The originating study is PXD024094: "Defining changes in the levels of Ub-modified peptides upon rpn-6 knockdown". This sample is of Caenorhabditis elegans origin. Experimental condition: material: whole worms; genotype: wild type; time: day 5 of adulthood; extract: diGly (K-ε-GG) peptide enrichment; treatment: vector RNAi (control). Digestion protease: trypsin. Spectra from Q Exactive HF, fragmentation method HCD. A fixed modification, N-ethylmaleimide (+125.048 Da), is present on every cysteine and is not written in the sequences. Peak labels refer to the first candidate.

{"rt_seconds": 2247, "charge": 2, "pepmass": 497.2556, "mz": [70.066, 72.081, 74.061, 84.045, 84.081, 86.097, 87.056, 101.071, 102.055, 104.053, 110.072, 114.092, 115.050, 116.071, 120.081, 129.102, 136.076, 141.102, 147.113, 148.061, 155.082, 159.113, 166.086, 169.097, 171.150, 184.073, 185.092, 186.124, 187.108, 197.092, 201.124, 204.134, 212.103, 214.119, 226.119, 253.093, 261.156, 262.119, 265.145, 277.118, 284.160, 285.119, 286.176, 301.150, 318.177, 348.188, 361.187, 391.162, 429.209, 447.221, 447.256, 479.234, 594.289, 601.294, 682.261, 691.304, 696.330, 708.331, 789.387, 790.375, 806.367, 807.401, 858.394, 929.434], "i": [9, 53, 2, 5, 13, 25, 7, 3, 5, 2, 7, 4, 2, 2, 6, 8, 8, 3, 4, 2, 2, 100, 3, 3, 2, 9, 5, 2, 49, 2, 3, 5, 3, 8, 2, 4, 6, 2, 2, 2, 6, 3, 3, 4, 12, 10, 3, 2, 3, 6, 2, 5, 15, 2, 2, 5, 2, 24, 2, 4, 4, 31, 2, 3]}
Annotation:
* 72.081 = Imm-V
* 84.045 = Imm-E-H2O
* 84.081 = Imm-K-NH3
* 87.056 = Imm-N
* 102.055 = Imm-E
* 120.081 = Imm-F
* 129.102 = y1-H2O
* 147.113 = y1
* 159.113 = a2
* 169.097 = b2-H2O
* 186.124 = y2-H2O
* 187.108 = b2
* 204.134 = y2
* 214.119 = VN internal
* 262.119 = NF internal
* 277.118 = FE internal
* 286.176 = b3
* 301.150 = y3-NH3
* 318.177 = y3
* 361.187 = VNF internal
* 391.162 = NFE internal
* 429.209 = y4-H2O
* 447.221 = y4
* 594.289 = y5
* 691.304 = y6-NH3
* 708.331 = y6
* 789.387 = y7-H2O
* 790.375 = b7
* 807.401 = y7
Potential peptides:
1. SVVNFENGK: confident, 99%
Error: +4.0 ppm | Bond coverage: 7 of 8 | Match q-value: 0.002 | Species: Caenorhabditis elegans | Measured neutral mass: 992.497 Da | Stretches of unproven order: S1-V2